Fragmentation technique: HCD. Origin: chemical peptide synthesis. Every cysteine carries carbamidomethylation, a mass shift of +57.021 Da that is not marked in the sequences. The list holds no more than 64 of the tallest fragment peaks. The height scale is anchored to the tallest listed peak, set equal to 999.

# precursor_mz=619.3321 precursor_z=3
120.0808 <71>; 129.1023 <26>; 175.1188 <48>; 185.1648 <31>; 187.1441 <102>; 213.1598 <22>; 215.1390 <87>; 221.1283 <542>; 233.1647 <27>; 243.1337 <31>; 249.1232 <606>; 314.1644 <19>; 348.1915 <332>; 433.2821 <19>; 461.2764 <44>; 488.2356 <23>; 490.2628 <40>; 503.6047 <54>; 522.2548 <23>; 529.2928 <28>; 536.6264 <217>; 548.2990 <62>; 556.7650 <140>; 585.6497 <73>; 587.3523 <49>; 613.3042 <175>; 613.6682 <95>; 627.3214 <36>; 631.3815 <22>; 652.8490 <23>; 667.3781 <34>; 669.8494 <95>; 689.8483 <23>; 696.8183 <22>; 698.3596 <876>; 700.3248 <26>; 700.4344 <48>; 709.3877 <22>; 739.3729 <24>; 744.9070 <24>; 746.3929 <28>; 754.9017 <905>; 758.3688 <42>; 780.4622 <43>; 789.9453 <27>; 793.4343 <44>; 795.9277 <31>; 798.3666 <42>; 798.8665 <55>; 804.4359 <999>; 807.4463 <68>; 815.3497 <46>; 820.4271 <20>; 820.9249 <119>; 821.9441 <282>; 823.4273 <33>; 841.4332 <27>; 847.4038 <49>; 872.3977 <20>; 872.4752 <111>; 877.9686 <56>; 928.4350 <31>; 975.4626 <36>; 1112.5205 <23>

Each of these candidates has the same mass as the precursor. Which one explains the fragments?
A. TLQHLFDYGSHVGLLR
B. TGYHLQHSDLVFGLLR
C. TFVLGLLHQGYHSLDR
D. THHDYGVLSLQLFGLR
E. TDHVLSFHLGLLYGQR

C = TFVLGLLHQGYHSLDR. Matched b and y ions per candidate: 4 for A, 3 for B, 20 for C, 3 for D and 4 for E.

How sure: 99%
Fragment assignments: 804.4359 is y14++, 754.9017 is y13++, 698.3596 is y12++, 249.1232 is b2, 221.1283 is a2, 348.1915 is b3, 536.6264 is y14+++, 613.3042 is y10++, 556.7650 is y9++, 669.8494 is y11++, 585.6497 is y15+++, 120.0808 is immonium F, 877.9686 is y15++, 503.6047 is y13+++, 847.4038 is y7, 175.1188 is y1, 461.2764 is b4, 490.2628 is y4, 627.3214 is y5, 975.4626 is y8, 185.1648 is int. VL-CO, 795.9277 is y14-NH3++, 746.3929 is y13-NH3++, 841.4332 is b15++, 689.8483 is y12-NH3++, 488.2356 is y8++, 1112.5205 is y9, 213.1598 is int. VL, 631.3815 is b6, 314.1644 is y5++, 433.2821 is a4